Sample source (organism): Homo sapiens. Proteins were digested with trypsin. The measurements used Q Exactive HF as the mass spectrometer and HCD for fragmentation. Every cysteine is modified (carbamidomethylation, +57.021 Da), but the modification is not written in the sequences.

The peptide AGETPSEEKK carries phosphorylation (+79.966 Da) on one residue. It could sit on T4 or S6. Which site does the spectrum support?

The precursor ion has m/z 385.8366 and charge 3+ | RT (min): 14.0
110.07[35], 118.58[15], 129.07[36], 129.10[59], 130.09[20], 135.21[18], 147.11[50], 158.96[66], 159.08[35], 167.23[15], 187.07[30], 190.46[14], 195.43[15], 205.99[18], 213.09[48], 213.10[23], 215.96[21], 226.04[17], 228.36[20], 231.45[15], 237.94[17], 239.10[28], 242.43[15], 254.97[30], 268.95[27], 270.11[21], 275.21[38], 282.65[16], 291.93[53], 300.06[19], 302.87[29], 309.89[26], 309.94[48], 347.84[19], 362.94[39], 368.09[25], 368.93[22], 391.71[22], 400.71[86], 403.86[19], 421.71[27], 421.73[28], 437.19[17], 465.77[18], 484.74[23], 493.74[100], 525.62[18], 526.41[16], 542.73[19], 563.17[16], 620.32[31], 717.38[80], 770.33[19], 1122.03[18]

Result: site T4, AGET[+79.9663]PSEEKK. Evidence: y(5) at 620.32 and y(6) at 717.38. Fits T4. Does not fit S6.

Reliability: 99%
Fragment matches: 147.11 is y(1) +K, 275.21 is y(2) +K, 620.32 is y(5) +SEE, 717.38 is y(6) +P, 542.73 is y(9)^2 +GET[+79.9663], 129.07 is b(2) +AG, 129.10 is y(1)-H2O, 130.09 is y(1)-NH3, 400.71 is y(7)-H3PO4^2, 493.74 is y(9)-H3PO4^2, 368.09 is int(GET[+79.9663])